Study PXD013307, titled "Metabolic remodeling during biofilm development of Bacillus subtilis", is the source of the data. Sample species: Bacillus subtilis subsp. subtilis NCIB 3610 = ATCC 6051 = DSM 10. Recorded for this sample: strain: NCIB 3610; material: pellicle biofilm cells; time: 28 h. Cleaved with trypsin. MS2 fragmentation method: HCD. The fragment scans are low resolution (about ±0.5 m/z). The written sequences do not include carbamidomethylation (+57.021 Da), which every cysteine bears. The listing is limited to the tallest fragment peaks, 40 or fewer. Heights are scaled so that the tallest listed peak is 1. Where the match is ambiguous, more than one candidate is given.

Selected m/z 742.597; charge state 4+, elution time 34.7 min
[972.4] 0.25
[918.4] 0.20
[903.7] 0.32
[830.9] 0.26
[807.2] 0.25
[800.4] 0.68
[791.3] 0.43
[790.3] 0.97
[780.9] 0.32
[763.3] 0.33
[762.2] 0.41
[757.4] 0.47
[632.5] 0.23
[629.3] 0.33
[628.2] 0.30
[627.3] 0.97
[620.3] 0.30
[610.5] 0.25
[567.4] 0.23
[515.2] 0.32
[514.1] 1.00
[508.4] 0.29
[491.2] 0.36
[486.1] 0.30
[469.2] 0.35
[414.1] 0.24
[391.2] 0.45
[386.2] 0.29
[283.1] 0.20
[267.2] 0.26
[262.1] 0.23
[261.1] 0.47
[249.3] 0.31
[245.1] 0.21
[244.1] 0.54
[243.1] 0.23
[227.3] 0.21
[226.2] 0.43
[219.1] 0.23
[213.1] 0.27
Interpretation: NRNEIYKNEFVFNEFEHHETENK
Posterior probability: 0.99
Formula: C131H187N37O43
Calculated mass: 2966.3583 Da
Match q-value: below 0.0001
From protein: Uncharacterized protein YddK (yddK, P96648)
Protein positions: 60-82
Neutral mass: 2966.359 Da
Order not fixed by the main ion series: N1-E4, N8-F10, F12-H17, T20-E21, N22-K23
Peak identities:
261.1 y2
491.2 y4
620.3 y5
757.4 y6
780.9 y12^2+
830.9 y13^2+
514.1 b4
627.3 b5
790.3 b6
918.4 b7
243.1 a2 or y2-18
515.2 b4 iso1
628.2 b5 iso1
791.3 b6 iso1